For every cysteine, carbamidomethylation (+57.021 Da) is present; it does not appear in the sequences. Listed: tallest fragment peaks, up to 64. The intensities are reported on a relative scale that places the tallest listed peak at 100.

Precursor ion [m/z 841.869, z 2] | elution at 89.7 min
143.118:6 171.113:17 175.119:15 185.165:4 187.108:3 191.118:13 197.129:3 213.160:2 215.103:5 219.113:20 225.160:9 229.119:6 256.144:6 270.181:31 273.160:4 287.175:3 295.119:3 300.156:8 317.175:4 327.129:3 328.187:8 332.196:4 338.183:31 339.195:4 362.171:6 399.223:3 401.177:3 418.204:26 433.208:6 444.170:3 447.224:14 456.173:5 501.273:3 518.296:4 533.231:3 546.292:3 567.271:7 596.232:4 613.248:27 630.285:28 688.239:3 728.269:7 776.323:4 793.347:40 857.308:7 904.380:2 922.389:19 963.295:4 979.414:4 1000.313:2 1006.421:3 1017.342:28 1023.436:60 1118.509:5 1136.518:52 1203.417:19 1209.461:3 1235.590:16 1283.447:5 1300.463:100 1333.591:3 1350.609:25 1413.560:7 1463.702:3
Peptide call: GLVIPWCEDCDYR
How sure: 0.99
Modified residues: only the fixed ones
Elemental formula: C73H107N19O23S2
Calculated monoisotopic mass: 1681.7229 Da
Cleavages seen: 9 of 12
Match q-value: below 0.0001
Measured neutral mass: 1681.723 Da
Order taken from the database: G1-L2, D9-D11
What each peak is:
143.118 6 a2
171.113 17 b2
175.119 15 y1
185.165 4 unassigned
187.108 3 unassigned
191.118 13 unassigned
197.129 3 unassigned
213.160 2 unassigned
215.103 5 unassigned
219.113 20 unassigned
225.160 9 unassigned
229.119 6 unassigned
256.144 6 unassigned
270.181 31 b3
273.160 4 unassigned
287.175 3 unassigned
295.119 3 unassigned
300.156 8 unassigned
317.175 4 unassigned
327.129 3 unassigned
328.187 8 unassigned
332.196 4 unassigned
338.183 31 y2
339.195 4 unassigned
362.171 6 unassigned
399.223 3 unassigned
401.177 3 unassigned
418.204 26 unassigned
433.208 6 unassigned
444.170 3 int(PWC)
447.224 14 unassigned
456.173 5 unassigned
501.273 3 unassigned
518.296 4 unassigned
533.231 3 unassigned
546.292 3 unassigned
567.271 7 unassigned
596.232 4 unassigned
613.248 27 unassigned
630.285 28 unassigned
688.239 3 int(PWCED)
728.269 7 y5
776.323 4 unassigned
793.347 40 unassigned
857.308 7 y6
904.380 2 unassigned
922.389 19 unassigned
963.295 4 unassigned
979.414 4 unassigned
1000.313 2 y7-NH3
1006.421 3 unassigned
1017.342 28 y7
1023.436 60 unassigned
1118.509 5 unassigned
1136.518 52 unassigned
1203.417 19 y8
1209.461 3 unassigned
1235.590 16 unassigned
1283.447 5 y9-NH3
1300.463 100 y9
1333.591 3 unassigned
1350.609 25 unassigned
1413.560 7 y10
1463.702 3 unassigned
Probably mixed in: FAIDVLTEYPDNER [z=2] - b2 219.113, b3 332.196, y3 418.204, b4 447.224, y4 533.231, b5 546.292, y5 630.285, y6 793.347, y7 922.389, y8 1023.436, y9 1136.518, y10 1235.590, y11 1350.609, y12 1463.702

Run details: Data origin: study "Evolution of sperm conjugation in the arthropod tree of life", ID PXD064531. Experimental condition: organism: Cuerna striata; material: spermatostyles (pooled from several males); extract: SDS-PAGE gel slice, in-gel tryptic digest; fraction: gel slice 3. Enzyme: trypsin. Instrument = Orbitrap Fusion Lumos.